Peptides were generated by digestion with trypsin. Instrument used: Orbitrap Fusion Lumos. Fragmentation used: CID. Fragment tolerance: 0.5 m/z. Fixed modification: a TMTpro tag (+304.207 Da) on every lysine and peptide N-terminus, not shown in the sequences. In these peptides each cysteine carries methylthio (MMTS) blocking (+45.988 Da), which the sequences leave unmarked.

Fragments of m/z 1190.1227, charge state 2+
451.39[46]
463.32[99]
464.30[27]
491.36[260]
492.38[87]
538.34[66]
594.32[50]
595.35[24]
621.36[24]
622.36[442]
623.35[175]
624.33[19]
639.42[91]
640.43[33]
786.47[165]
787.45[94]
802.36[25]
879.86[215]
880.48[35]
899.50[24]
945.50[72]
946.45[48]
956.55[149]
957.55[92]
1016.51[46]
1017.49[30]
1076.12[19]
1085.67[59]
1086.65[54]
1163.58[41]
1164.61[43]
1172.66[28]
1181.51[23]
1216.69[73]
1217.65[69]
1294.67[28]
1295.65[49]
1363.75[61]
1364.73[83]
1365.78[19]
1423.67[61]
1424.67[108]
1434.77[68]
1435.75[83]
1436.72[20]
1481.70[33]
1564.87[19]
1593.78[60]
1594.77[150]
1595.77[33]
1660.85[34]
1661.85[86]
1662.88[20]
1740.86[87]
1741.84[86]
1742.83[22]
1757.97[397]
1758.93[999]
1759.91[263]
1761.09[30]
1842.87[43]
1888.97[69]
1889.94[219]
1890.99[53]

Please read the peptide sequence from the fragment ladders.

The precursor sits at m/z 1190.1227 with charge 2+, so the neutral mass is 2378.231 Da.

Here is the y series, read from the C-terminus and starting from water plus a proton (19.018):
y1 451.39: +432.37 = K(+304.21)
y2 538.34: +86.95 = S
y3 639.42: +101.08 = T
y4 786.47: +147.05 = F
y5 899.50: +113.03 = L/I
y6 956.55: +57.05 = G
y7 1085.67: +129.12 = E
y8 1216.69: +131.02 = M
y9 1363.75: +147.06 = F
y10 1434.77: +71.02 = A
y12 1660.85: +226.08 = maybe E + P, or L/I + L/I; order not shown
y13 1757.97: +97.12 = P
y14 1888.97: +131.00 = M
From the last y ion up to MH+: 490.27 = W with the terminal +304.21

b series, N-terminal residue first, counted from a proton (1.007):
b1 491.36: +490.35 = W with the terminal +304.21
b2 622.36: +131.00 = M
b ion 945.50: +323.14 = maybe H + W; order not shown
b ion 1016.51: +71.01 = A
b ion 1163.58: +147.07 = F
b ion 1294.67: +131.09 = M
b ion 1423.67: +129.00 = E
b ion 1593.78: +170.11 = maybe A + V, or G + L/I; order not shown
b ion 1740.86: +147.08 = F
Last b ion to MH+ minus water: 620.37 = a gap, left open

Partial sequence: WMP[226.08 Da]AFMEGLFTSK. Mass does not tell L from I, so L stands for either.

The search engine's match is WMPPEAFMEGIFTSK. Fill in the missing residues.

226.08: PE, 226.095 by calculation
Its calculated mass is 2378.230 Da, and the precursor gives 2378.231.

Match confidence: 0.99
Annotated peaks:
ion	m/z
y1	451.39
a1	463.32
b1	491.36
b1 iso1	492.38
y2	538.34
a2	594.32
y3-H2O	621.36
b2	622.36
b2 iso1	623.35
y3	639.42
y3 iso1	640.43
y4	786.47
y4 iso1	787.45
y13^2	879.86
y5	899.50
b5	945.50
b5 iso1	946.45
y6	956.55
y6 iso1	957.55
b6	1016.51
b6 iso1	1017.49
y7	1085.67
b7	1163.58
y8	1216.69
y8 iso1	1217.65
b8	1294.67
y9	1363.75
b9	1423.67
y10	1434.77
b11	1593.78
y12	1660.85
b12	1740.86
b12 iso1	1741.84
y13	1757.97
y14	1888.97